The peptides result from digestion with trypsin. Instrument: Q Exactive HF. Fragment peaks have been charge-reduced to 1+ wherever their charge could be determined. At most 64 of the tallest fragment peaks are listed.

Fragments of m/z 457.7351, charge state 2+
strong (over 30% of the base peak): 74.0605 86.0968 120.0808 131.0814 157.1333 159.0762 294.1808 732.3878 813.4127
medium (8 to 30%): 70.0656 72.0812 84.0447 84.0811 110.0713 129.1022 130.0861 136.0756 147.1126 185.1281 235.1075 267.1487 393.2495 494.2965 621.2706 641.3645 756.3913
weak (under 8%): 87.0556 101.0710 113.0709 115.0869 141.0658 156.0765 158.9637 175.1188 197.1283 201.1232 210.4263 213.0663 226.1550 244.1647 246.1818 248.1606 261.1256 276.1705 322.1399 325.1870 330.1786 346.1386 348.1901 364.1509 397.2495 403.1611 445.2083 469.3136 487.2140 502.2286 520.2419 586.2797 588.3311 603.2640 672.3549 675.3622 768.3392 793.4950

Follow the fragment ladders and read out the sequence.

Precursor at m/z 457.7351 and 2+, hence neutral mass 913.456 Da.

y ladder from the C-terminus, baseline water + proton = 19.018:
y1 147.1126: +128.0948 = K
y2 294.1808: +147.0682 = F
y3 393.2495: +99.0687 = V
y4 494.2965: +101.0470 = T
y5 641.3645: +147.0680 = F
y6 756.3913: +115.0268 = a gap consistent with D
y7 813.4127: +57.0214 = G
From the last y ion up to MH+: 101.05 = T

Reading, N- to C-terminus: TG<gap 115.0268>FTVFK (unresolved stretches are given as masses).

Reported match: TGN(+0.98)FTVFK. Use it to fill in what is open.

The gap of 115.0268 is N(+0.98), calculated 115.027.
Whole peptide: calculated 913.455 Da, measured 913.456.

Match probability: 0.99
Peak identities: 74.06 (a1) | 120.08 (imm. F) | 131.08 (a2) | 294.18 (y2) | 159.08 (b2) | 813.41 (y7) | 147.11 (y1) | 129.10 (y1-H2O) | 756.39 (y6) | 494.30 (y4) | 72.08 (imm. V) | 641.36 (y5) | 84.08 (imm. K-NH3) | 130.09 (y1-NH3) | 393.25 (y3) | 346.14 (int(N(+0.98)FT-H2O)) | 364.15 (int(N(+0.98)FT)) | 276.17 (y2-H2O) | 330.18 (int(FTV-H2O)) | 201.12 (int(TV)) | 348.19 (int(FTV)) | 141.07 (b2-H2O) | 403.16 (b4-H2O)